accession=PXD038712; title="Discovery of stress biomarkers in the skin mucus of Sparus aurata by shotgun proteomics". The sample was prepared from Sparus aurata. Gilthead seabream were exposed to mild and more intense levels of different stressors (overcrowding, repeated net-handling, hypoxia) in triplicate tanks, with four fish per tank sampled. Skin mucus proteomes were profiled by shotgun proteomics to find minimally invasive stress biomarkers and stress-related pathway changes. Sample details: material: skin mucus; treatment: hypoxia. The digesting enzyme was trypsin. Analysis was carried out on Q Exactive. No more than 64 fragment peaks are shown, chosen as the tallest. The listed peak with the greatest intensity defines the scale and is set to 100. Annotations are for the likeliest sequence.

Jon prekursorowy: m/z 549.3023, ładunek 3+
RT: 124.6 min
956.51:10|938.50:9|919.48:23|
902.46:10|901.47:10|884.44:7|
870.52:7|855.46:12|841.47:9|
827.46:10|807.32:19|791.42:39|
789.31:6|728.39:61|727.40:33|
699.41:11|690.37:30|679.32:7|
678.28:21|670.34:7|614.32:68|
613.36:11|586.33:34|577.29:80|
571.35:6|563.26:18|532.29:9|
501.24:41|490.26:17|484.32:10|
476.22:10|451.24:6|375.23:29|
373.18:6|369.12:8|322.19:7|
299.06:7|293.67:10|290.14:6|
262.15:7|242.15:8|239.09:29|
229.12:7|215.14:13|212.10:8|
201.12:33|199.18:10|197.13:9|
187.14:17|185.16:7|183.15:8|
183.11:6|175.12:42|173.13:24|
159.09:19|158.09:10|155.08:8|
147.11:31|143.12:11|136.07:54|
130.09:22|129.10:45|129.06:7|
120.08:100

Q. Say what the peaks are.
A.
  158.09 y1-NH3
  175.12 y1
  262.15 y2
  373.18 b3
  375.23 y3
  451.24 y8-H2O^2
  490.26 y4
  501.24 b4
  577.29 y5
  586.33 a5
  614.32 b5
  690.37 y6
  699.41 a6
  727.40 b6
  791.42 y7
  827.46 a7
  855.46 b7
  901.47 y8-H2O
  902.46 y8-NH3
  919.48 y8
  938.50 b8-H2O
  956.51 b8

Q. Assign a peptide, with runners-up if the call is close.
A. SREQILQTLSDLSR [high]

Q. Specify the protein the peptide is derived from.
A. Exocyst complex component Sec8 (EXOC4, A0A671Z1S1), residues 759 to 772.

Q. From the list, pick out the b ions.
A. b3, b4, b5, b6, b7 and b8.

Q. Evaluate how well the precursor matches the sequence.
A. Calculated m/z: 549.3004; error: +3.4 ppm.